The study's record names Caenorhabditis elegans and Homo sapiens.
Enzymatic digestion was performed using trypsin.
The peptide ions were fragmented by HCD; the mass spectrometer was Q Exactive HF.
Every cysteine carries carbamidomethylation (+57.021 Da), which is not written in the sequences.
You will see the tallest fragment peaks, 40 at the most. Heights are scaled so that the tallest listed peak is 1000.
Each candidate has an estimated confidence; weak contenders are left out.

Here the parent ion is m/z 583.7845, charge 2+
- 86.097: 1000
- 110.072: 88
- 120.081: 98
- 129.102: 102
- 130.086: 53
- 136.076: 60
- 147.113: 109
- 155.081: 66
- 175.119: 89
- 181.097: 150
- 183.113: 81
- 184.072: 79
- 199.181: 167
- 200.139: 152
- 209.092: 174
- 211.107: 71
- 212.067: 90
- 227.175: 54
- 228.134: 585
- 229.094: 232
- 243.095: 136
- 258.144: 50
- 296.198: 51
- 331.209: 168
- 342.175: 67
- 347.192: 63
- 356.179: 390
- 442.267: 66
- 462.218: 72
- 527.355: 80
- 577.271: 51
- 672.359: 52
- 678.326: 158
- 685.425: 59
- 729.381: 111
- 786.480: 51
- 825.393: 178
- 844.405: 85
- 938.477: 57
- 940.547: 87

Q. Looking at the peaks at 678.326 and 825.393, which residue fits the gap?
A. Observed 147.067, residue mass 147.068, matched to phenylalanine (F).

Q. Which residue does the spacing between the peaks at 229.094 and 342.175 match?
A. They sit 113.081 apart, and that matches leucine or isoleucine (L/I) (residue mass 113.084).

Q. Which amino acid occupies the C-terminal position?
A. Arginine, R.

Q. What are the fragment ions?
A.
86.097  L/I immonium
120.081  F immonium
175.119  y1
212.067  b2-NH3
229.094  b2
331.209  y3
342.175  b3
577.271  y5
678.326  y6
825.393  y7
938.477  y8

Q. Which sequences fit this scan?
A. NNLFTMDGVR
Posterior probability: 0.99

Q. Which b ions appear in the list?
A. b2 and b3.

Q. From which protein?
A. Sec1 family domain-containing protein 1 (sly-1, Q20364, Caenorhabditis elegans), residues 232 to 241.

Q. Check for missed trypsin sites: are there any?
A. Zero missed sites.